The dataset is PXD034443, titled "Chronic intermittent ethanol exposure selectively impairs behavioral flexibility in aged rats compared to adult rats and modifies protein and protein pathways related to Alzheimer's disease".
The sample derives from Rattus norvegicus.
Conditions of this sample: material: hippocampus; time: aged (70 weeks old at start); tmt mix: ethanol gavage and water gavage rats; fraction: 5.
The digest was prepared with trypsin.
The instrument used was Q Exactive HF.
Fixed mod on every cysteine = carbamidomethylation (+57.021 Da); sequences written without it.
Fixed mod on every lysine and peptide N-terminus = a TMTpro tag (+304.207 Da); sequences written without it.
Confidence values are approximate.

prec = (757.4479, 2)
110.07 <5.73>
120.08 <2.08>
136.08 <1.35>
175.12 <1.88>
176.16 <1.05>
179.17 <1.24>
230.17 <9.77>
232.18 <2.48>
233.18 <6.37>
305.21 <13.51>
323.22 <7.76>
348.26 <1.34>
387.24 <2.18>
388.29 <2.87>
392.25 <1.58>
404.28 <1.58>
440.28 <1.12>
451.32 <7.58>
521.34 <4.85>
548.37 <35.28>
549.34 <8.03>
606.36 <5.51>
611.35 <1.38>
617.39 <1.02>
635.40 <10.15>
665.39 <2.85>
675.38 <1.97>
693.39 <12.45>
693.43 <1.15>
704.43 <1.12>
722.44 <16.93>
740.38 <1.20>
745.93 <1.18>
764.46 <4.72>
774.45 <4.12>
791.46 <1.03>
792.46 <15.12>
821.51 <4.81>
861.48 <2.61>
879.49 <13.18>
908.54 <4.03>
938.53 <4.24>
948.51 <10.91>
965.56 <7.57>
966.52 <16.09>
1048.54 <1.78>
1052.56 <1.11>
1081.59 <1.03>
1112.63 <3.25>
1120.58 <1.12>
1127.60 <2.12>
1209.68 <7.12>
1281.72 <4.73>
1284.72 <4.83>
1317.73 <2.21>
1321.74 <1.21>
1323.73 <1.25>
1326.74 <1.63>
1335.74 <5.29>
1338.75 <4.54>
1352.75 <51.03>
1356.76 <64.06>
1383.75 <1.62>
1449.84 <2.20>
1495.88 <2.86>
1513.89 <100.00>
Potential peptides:
* PFGSVSSPK, high, 99%
Modifications: only the fixed ones | Calculated mass: 1512.8797 Da | Bond coverage: 8 of 8 | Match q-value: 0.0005 | Organism: Rattus norvegicus | Observed mass: 1512.881 Da | Order not shown by the fragments: none
Fragment ions: precursor 1513.89, y2 548.37, y4 722.44, b7 966.52, b5 792.46, tag ion 305.21, b6 879.49, b4 693.39, b7-H2O 948.51, y3 635.40, b2 549.34, y1 451.32, y7 965.56, b3 606.36, a2 521.34, y5 821.51, a5 764.46, a7 938.53, b5-H2O 774.45, y6 908.54, y8 1112.63, a4 665.39, b6-H2O 861.48, Imm-F 120.08, b4-H2O 675.38, y4-H2O 704.43, y3-H2O 617.39